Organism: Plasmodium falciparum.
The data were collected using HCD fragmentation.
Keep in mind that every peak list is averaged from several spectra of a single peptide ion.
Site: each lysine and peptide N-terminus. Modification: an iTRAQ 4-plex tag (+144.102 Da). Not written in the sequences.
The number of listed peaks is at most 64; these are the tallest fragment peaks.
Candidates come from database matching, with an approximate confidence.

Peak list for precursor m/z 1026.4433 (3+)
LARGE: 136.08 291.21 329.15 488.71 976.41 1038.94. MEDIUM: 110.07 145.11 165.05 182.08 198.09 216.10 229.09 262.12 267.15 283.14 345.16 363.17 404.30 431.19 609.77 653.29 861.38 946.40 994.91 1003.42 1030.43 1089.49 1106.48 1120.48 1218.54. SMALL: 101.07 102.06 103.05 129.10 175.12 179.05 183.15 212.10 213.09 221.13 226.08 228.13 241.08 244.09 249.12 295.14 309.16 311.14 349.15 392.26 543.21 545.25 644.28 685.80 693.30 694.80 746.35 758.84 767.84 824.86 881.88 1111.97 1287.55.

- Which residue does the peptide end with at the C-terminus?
  Tyrosine, written Y.

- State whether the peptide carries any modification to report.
  Negative.

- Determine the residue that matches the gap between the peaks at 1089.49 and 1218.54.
  The residue mass of glutamate (E) is 129.04, which matches the gap of 129.05.

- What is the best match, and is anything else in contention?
  SRNDEDDLESTQNNENAYFNTFFY
Confidence in the match: secure, 99%

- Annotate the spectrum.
  136.08 = Imm-Y | 488.71 = b7++ | 1038.94 = b17++ | 329.15 = y2 | 976.41 = b7 | 1003.42 = b16++ | 861.38 = b6 | 1218.54 = b9 | 609.77 = b9++ | 182.08 = y1 | 1030.43 = b17-NH3++ | 216.10 = int. NT | 1089.49 = b8 | 345.16 = int. FNT-H2O | 267.15 = int. FF-CO | 198.09 = int. NT-H2O | 994.91 = b16-NH3++ | 946.40 = b15++ | 1120.48 = b18++ | 363.17 = int. FNT | 145.11 = intact tag | 431.19 = b6++ | 653.29 = b10++ | 229.09 = int. NN | 262.12 = int. FN | 221.13 = int. TF-CO | 244.09 = int. NE | 746.35 = b5 | 1111.97 = b18-NH3++ | 824.86 = b13++ | 311.14 = y2-H2O | 545.25 = b8++ | 767.84 = b12++ | 226.08 = int. NE-H2O | 881.88 = b14++ | 102.06 = Imm-E | 349.15 = int. NAY | 644.28 = b10-H2O++ | 101.07 = Imm-Q | 295.14 = int. FF | 694.80 = b11-H2O++ | 758.84 = b12-H2O++ | 1287.55 = b10-H2O | 309.16 = b4++ | 249.12 = int. TF

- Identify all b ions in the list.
  b4, b5, b6, b7, b8, b9, b10, b12, b13, b14, b15, b16, b17 and b18.

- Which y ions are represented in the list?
  y1 and y2.

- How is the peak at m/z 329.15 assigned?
  m/z 329.15 = y2; the last 2 residues (FY), charge 1+.